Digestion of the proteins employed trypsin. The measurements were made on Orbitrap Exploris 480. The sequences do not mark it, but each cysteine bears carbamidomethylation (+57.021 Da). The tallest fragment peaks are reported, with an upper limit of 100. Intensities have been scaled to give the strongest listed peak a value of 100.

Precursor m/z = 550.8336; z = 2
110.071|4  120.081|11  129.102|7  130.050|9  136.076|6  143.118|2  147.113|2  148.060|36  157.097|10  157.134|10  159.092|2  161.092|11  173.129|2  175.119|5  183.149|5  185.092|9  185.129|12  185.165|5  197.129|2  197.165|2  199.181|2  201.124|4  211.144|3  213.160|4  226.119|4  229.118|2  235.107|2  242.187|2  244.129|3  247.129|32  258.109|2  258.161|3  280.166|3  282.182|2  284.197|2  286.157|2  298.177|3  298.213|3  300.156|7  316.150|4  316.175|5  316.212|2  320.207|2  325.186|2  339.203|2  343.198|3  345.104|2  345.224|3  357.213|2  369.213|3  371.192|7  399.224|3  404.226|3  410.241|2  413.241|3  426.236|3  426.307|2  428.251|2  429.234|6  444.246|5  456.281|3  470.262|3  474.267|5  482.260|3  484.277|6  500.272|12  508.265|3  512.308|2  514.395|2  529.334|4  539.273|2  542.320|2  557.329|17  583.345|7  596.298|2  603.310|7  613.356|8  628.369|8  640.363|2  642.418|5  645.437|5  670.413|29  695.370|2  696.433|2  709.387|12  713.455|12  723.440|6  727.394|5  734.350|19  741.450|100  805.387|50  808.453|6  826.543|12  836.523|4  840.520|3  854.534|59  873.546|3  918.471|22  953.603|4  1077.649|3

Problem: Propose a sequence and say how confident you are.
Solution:
#1 KLSDILAIVE (prob. 0.98)

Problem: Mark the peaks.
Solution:
y1-H2O	130.050
y1	148.060
LA-CO internal	157.134
LS-CO internal	173.129
LA internal	185.129
IV-CO internal	185.165
LS internal	201.124
IV internal	213.160
y2-H2O	229.118
b2	242.187
y2	247.129
AIV internal	284.197
ILA internal	298.213
LSD internal	316.150
y4-H2O	413.241
b4-H2O	426.236
LSDI internal	429.234
b4	444.246
a5	529.334
precursor-NH3²⁺	542.320
b5	557.329
a6	642.418
b6	670.413
a7	713.455
b7-H2O	723.440
b7	741.450
a8	826.543
b8-H2O	836.523
b8	854.534
b9	953.603

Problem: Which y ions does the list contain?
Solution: y1 and y2.